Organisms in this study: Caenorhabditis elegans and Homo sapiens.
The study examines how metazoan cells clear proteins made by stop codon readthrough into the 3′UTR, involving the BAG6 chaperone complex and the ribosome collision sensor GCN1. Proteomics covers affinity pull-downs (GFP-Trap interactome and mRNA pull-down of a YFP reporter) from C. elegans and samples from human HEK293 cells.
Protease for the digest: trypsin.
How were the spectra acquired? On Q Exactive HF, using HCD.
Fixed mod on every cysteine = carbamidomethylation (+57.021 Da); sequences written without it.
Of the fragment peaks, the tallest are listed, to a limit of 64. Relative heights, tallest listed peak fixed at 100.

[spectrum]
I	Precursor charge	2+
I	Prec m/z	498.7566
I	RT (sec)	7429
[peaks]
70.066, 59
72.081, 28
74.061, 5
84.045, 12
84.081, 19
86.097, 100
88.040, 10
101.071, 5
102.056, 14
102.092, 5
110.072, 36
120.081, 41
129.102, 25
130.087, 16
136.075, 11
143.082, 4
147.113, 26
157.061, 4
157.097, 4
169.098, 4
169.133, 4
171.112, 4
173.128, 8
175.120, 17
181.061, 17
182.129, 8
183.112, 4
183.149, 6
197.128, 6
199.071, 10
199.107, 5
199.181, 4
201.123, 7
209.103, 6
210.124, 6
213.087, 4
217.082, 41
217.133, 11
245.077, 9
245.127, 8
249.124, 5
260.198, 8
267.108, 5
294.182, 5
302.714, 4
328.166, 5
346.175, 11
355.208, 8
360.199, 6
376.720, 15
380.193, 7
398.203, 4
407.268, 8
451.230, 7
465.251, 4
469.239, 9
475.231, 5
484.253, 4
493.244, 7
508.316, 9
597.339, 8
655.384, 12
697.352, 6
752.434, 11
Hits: {"DEPFTFLK": "very high"}
Modified residues: none
Formula: C48H69N9O14
Matched intensity: 62%
Bonds covered: 6 of 7
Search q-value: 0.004
Protein: tRNA (cytosine(34)-C(5))-methyltransferase (nsun-2, Q9BL15)
Precursor neutral mass: 995.499 Da
Fragment annotation: 70.07 is immonium P, 74.06 is immonium T, 84.05 is immonium E-H2O, 84.08 is immonium K-NH3, 86.10 is immonium L/I, 88.04 is a1+, 102.06 is immonium E, 120.08 is immonium F, 129.10 is y1-H2O+, 130.09 is y1-NH3+, 147.11 is y1+, 217.08 is a2+, 217.13 is int. PF-CO, 245.08 is b2+, 245.13 is int. PF, 249.12 is int. FT, 260.20 is y2+, 328.17 is int. PFT-H2O, 346.18 is int. PFT, 376.72 is y6++, 407.27 is y3+, 493.24 is int. PFTF, 508.32 is y4+, 655.38 is y5+, 752.43 is y6+